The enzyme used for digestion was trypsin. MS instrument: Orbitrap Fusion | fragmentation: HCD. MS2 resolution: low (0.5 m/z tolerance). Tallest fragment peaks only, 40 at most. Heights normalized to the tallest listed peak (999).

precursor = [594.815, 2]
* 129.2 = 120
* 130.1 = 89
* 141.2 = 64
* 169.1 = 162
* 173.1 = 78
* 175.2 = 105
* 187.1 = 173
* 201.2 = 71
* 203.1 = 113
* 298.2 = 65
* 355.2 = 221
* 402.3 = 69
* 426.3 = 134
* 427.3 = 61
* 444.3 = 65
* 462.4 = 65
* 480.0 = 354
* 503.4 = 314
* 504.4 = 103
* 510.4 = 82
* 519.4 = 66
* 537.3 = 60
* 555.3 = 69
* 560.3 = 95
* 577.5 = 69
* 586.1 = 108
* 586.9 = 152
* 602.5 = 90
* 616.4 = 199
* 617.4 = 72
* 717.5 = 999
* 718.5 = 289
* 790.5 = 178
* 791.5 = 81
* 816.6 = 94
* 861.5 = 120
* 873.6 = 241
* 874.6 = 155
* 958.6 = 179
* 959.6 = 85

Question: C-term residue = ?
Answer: Arginine (R).

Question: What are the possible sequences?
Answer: EGEGVTITNLR (prob. 99%)

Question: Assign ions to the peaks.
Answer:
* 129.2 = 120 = none
* 130.1 = 89 = none
* 141.2 = 64 = none
* 169.1 = 162 = b2-H2O
* 173.1 = 78 = none
* 175.2 = 105 = y1
* 187.1 = 173 = b2
* 201.2 = 71 = none
* 203.1 = 113 = none
* 298.2 = 65 = b3-H2O
* 355.2 = 221 = b4-H2O
* 402.3 = 69 = y3
* 426.3 = 134 = none
* 427.3 = 61 = none
* 444.3 = 65 = a5
* 462.4 = 65 = none
* 480.0 = 354 = none
* 503.4 = 314 = y4
* 504.4 = 103 = y4 M+1
* 510.4 = 82 = none
* 519.4 = 66 = none
* 537.3 = 60 = none
* 555.3 = 69 = b6-H2O
* 560.3 = 95 = none
* 577.5 = 69 = none
* 586.1 = 108 = p-H2O^2+
* 586.9 = 152 = none
* 602.5 = 90 = none
* 616.4 = 199 = y5
* 617.4 = 72 = y5 M+1
* 717.5 = 999 = y6
* 718.5 = 289 = y6 M+1
* 790.5 = 178 = none
* 791.5 = 81 = none
* 816.6 = 94 = y7
* 861.5 = 120 = none
* 873.6 = 241 = y8
* 874.6 = 155 = y8 M+1
* 958.6 = 179 = none
* 959.6 = 85 = none

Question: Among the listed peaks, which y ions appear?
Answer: y1, y3, y4, y5, y6, y7 and y8.

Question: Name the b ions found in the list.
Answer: b2.